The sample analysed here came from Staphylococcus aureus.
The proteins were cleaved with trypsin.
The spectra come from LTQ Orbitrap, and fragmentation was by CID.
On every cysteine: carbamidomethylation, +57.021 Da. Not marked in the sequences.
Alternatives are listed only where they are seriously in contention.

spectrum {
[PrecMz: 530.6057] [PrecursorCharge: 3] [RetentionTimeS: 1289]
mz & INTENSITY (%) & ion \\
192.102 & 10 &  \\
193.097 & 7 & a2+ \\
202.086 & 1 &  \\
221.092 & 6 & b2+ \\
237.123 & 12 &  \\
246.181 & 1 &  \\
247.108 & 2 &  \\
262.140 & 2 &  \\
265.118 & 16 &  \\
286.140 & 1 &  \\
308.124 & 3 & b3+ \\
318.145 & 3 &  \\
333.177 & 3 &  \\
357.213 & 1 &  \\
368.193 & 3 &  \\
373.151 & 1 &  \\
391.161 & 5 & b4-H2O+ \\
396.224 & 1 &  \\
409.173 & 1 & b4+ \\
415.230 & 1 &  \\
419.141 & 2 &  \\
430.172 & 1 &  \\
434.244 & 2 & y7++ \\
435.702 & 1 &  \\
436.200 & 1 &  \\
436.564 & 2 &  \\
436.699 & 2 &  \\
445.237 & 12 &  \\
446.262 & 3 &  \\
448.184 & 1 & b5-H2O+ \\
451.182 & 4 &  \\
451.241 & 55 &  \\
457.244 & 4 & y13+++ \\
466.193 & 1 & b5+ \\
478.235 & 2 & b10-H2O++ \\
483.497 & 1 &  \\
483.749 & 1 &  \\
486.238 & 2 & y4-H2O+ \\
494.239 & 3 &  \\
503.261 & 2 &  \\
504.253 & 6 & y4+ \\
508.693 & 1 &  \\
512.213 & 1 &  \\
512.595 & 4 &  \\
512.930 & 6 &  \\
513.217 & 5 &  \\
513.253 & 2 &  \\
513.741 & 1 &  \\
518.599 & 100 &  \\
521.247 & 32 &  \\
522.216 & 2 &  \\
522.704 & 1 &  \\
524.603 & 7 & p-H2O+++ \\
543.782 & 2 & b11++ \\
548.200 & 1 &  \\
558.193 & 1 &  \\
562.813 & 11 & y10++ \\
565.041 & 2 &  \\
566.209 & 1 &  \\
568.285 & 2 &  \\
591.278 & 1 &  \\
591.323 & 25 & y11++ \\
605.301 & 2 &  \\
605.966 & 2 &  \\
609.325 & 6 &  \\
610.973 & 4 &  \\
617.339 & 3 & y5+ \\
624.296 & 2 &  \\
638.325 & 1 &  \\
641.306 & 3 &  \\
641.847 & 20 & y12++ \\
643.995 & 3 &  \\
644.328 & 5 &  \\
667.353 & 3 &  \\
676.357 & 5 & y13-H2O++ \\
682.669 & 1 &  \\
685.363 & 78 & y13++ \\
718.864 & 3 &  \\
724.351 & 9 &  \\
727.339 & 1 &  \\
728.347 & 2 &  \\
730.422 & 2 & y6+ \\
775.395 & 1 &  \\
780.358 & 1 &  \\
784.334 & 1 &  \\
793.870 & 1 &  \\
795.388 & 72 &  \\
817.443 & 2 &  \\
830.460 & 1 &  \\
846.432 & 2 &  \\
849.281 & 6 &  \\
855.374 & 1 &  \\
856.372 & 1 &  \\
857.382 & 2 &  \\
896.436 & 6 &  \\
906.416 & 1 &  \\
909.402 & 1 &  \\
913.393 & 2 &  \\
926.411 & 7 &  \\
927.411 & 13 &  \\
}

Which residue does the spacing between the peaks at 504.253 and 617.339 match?
Gap of 113.086 observed, consistent with residue mass 113.084 for leucine or isoleucine (L/I).

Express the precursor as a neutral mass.
The neutral mass is 1588.795 Da, from (m/z − 1.00728) × 3.

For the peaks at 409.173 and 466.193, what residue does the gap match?
The interval measures 57.020 and matches glycine (G), residue mass 57.021.

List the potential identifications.
GYSTGGSLHIITNNR
Confidence in the match: confident